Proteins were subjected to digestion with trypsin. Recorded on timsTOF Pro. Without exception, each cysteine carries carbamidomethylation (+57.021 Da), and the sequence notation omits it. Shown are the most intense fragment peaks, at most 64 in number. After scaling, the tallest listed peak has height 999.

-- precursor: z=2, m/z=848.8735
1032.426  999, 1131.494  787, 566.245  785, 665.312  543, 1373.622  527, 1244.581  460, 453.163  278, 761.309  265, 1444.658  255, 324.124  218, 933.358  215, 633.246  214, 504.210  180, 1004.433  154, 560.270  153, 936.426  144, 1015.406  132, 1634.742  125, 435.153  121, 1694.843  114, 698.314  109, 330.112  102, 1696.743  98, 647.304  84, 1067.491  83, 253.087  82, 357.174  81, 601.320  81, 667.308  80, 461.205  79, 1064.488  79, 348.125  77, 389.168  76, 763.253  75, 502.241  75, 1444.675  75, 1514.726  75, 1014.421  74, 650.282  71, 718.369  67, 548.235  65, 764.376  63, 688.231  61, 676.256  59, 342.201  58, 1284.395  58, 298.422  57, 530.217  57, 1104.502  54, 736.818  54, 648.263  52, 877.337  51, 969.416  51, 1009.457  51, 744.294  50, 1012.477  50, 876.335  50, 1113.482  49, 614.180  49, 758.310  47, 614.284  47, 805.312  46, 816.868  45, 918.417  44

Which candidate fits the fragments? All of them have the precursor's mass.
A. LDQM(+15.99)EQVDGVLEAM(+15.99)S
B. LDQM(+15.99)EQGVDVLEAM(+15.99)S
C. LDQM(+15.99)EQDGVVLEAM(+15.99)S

C = LDQM(+15.99)EQDGVVLEAM(+15.99)S. The number of matched b and y ions is 16 for A, 16 for B and 19 for C.

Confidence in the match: 0.99
Peak assignments: {"y2": 253.087, "y3": 324.124, "VLE internal": 342.201, "b3": 357.174, "y4-CH4SO": 389.168, "y4-H2O": 435.153, "y4": 453.163, "LEAM(+15.99) internal": 461.205, "b4": 504.210, "y5-H2O": 548.235, "y5": 566.245, "y6-CH4SO": 601.320, "b5": 633.246, "y6-H2O": 647.304, "y6": 665.312, "b6-NH3": 744.294, "b6": 761.309, "y7": 764.376, "parent-CH4SO 2+": 816.868, "b7": 876.335, "b7 isotope": 877.337, "y9-H2O": 918.417, "b8": 933.358, "y9": 936.426, "a9": 1004.433, "b9-H2O": 1014.421, "b9-NH3": 1015.406, "b9": 1032.426, "y10": 1064.488, "b10-CH4SO": 1067.491, "b10-H2O": 1113.482, "b10": 1131.494, "b11": 1244.581, "b12": 1373.622, "b13": 1444.658, "parent": 1696.743}